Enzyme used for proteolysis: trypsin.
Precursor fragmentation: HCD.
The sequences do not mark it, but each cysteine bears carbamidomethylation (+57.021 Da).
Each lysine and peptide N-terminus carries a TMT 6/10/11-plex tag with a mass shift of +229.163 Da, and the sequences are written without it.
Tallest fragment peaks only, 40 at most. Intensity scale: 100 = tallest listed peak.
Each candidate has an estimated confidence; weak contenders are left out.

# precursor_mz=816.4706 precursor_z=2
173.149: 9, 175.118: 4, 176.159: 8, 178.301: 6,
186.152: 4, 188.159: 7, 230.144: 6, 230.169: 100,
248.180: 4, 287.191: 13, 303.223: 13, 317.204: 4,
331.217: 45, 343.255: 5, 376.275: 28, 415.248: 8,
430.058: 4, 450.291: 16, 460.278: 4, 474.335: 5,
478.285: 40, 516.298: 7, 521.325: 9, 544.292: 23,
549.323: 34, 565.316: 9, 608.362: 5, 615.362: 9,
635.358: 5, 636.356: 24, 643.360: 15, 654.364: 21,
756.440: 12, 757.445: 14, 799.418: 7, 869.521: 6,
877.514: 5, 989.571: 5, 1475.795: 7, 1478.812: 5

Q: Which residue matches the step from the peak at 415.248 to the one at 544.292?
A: The separation is 129.044, consistent with glutamate (E) at residue mass 129.043.

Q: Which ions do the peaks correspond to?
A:
376.275  y1
635.358  y4
989.571  y7
287.191  b1
415.248  b2
544.292  b3
643.360  b4
756.440  b5
869.521  b6
516.298  a3
615.362  a4
230.169  whole tag

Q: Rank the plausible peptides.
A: GQEVLLQGSDK, secure

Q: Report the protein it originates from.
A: MAM domain-containing glycosylphosphatidylinositol anchor protein 2 (MDGA2, Q7Z553, Homo sapiens), residues 174 to 184 (shared; other genes: 1).

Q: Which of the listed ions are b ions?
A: b1, b2, b3, b4, b5 and b6.

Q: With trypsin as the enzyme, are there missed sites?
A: None were missed.